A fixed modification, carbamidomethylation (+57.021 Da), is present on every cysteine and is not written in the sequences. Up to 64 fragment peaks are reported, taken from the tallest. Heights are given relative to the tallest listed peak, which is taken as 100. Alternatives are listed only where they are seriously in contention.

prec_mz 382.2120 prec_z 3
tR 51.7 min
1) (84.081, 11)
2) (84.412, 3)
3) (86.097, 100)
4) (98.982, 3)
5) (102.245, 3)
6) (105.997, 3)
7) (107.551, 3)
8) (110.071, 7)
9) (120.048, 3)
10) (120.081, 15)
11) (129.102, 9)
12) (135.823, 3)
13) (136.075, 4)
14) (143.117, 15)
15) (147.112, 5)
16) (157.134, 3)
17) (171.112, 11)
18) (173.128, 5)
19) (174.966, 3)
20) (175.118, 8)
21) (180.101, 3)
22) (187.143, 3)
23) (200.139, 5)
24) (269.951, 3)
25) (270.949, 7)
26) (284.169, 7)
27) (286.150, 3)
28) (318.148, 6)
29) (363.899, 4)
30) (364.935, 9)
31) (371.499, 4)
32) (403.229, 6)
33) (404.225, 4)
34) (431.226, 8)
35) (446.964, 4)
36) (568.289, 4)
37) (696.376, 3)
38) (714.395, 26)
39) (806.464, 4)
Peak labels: y1 = 147.112 | y2 = 284.169 | y6 = 714.395 | b2 = 171.112 | b4 = 431.226 | y1-H2O = 129.102 | a2 = 143.117 | internal GIM(+15.99) = 318.148 | internal PGYIH = 568.289 | Imm-K-NH3 = 84.081 | Imm-L/I = 86.097 | Imm-H = 110.071 | Imm-Y = 136.075
Hits:
1. IGIM(+15.99)PGYIHK (fairly high)
Molecular formula: C53H85N13O13S
Monoisotopic mass: 1143.6111 Da
Mass error: +2.7 ppm
Intensity explained: 64%
Bonds covered: 4 of 9
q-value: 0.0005
Protein match: Succinate--CoA ligase [ADP-forming] subunit alpha (sucD, A0ABM5LWL2)
Organism: Bacillus atrophaeus
Measured neutral mass: 1143.614 Da

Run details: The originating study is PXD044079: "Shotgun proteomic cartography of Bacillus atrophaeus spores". The analysed material came from Bacillus atrophaeus ATCC 9372. Sample details: strain: ATCC 9372; material: spores; extract: SDS-PAGE single band, trypsin digest. Digestion: trypsin. Tandem mass spectra were obtained on Q Exactive HF.